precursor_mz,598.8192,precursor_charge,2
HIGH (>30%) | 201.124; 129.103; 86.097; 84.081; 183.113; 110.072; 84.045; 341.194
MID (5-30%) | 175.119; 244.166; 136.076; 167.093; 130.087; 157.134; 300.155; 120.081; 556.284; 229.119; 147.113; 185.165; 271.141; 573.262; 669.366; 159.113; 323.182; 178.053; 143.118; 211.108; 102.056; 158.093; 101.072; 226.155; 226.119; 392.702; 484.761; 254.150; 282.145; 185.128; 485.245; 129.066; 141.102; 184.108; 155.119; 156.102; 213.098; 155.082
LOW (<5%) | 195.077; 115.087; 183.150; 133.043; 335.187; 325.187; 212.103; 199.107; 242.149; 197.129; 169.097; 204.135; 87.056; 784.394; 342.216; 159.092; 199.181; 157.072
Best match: EVALDLSQH[Carbamidomethyl]K (75%)
Peak identities: y1 = 147.113 | y2 = 341.194 | y4 = 556.284 | y5 = 669.366 | y5++ = 335.187 | y6 = 784.394 | y6++ = 392.702 | y8++ = 484.761 | b2 = 229.119 | b3 = 300.155 | y1-H2O = 129.103 | y1-NH3 = 130.087 | y2-H2O = 323.182 | b2-H2O = 211.108 | b3-H2O = 282.145 | a1 = 102.056 | a2 = 201.124 | E-H2O immonium = 84.045 | K-NH3 immonium = 84.081 | L/I immonium = 86.097 | Q immonium = 101.072 | H immonium = 110.072

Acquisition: Sample source (organism): Homo sapiens. Conditioned medium collected after 48 h, concentrated and buffer-exchanged, then TCA/acetone precipitated, reduced, alkylated and trypsin digested, with C18 desalting; nanoLC C18 120-min gradient, Q Exactive HF, data-dependent top-20 HCD. Experimental condition: strain: MDA-MB-231; material: conditioned medium (secretome); health: breast cancer; time: 48 h conditioning. Protease: trypsin. The peptides were measured on Q Exactive HF.